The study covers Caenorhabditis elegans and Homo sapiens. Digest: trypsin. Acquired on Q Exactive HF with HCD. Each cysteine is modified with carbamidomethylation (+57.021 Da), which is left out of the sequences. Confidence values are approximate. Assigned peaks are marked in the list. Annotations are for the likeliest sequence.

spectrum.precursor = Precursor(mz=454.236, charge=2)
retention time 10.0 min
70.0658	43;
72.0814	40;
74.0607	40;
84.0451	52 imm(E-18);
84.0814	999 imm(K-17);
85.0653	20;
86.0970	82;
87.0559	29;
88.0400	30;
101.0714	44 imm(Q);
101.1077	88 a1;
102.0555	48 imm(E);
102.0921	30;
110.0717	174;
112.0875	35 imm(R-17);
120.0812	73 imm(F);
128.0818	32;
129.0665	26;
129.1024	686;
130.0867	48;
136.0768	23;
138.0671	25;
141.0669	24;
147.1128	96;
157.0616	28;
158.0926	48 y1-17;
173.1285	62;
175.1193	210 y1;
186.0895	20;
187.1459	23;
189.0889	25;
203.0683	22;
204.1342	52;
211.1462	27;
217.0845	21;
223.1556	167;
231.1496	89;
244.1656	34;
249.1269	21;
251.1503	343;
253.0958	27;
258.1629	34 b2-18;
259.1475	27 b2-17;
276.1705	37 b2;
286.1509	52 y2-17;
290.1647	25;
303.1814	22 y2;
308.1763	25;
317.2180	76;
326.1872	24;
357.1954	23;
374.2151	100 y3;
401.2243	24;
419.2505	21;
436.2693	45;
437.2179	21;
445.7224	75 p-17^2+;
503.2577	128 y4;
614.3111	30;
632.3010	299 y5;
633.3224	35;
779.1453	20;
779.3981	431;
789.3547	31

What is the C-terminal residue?
Arginine, R.

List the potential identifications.
1) KFEEAQR | 99%